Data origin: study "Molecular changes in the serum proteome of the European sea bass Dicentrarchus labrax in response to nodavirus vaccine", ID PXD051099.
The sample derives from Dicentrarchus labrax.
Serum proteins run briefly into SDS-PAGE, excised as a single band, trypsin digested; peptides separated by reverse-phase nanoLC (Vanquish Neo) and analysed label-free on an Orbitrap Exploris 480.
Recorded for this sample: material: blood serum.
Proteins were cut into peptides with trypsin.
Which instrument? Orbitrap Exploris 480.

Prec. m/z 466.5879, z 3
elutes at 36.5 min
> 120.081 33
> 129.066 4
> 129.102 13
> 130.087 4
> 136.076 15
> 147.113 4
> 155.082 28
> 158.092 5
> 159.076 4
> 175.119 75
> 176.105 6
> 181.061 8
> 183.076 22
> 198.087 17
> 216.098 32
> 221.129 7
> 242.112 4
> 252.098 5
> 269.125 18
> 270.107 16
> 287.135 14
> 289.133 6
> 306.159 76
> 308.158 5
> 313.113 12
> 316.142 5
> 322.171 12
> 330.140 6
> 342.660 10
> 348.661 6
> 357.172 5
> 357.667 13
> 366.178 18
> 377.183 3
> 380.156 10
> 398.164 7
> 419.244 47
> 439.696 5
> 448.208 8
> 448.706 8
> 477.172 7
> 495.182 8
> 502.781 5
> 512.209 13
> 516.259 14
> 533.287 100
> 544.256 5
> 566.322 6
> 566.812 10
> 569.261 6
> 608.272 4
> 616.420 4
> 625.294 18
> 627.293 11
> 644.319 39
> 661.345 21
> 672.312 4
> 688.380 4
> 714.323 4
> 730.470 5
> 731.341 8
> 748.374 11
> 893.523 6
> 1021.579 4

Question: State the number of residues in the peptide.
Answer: 11 residues.

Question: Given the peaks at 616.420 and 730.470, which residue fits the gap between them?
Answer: With a residue mass of 114.043, asparagine (N) matches the gap of 114.050.

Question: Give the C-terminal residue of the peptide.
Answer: Residue: arginine (R).

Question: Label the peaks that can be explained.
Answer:
175.119: y1 +R
616.420: y5
730.470: y6 +N
893.523: y7 +Y
1021.579: y8 +Q
377.183: b3 +FTQ
158.092: y1-NH3
502.781: y8-NH3 2+
566.322: y9-H2O 2+
566.812: y9-NH3 2+
221.129: a2
120.081: immonium F
136.076: immonium Y

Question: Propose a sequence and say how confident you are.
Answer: FTQQYNSLLKR - 0.98

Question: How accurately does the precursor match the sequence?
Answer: Against the calculated m/z of 466.5894, the error is -3.2 ppm.

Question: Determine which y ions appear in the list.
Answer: y1, y5, y6, y7 and y8.